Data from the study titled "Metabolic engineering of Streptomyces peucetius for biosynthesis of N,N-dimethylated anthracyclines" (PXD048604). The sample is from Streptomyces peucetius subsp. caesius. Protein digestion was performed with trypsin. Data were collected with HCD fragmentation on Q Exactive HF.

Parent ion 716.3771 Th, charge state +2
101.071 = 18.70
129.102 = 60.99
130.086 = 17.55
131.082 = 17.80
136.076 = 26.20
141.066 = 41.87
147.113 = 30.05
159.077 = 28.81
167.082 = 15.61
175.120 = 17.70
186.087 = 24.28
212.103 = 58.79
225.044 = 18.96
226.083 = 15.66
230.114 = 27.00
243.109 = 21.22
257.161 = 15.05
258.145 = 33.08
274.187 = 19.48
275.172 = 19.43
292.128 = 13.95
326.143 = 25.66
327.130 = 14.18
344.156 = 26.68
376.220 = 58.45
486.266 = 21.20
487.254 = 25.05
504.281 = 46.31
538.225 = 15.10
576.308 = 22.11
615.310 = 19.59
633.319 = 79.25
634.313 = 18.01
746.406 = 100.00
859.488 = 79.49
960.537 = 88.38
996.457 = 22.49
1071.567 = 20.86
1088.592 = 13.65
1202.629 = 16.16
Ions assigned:
  147.113 y1 +K
  275.172 y2 +Q
  376.220 y3 +T
  504.281 y4 +Q
  633.319 y5 +E
  746.406 y6 +L
  859.488 y7 +L
  960.537 y8 +T
  1088.592 y9 +Q
  1202.629 y10 +N
  159.077 b2 +GT
  230.114 b3 +A
  344.156 b4 +N
  129.102 y1-H2O
  130.086 y1-NH3
  257.161 y2-H2O
  258.145 y2-NH3
  486.266 y4-H2O
  487.254 y4-NH3
  615.310 y5-H2O
  1071.567 y9-NH3
  141.066 b2-H2O
  212.103 b3-H2O
  326.143 b4-H2O
  327.130 b4-NH3
  131.082 a2
  186.087 int(AN)
  243.109 int(NQ)
  101.071 imm. Q
Top candidate: GTANQTLLEQTQK
How sure: 99%
Competing matches: -
Modifications: none
Formula: C59H102N18O23
Monoisotopic mass: 1430.7365 Da
Mass error: +2.2 ppm
Explained intensity: 84%
Bonds covered: 11 of 12
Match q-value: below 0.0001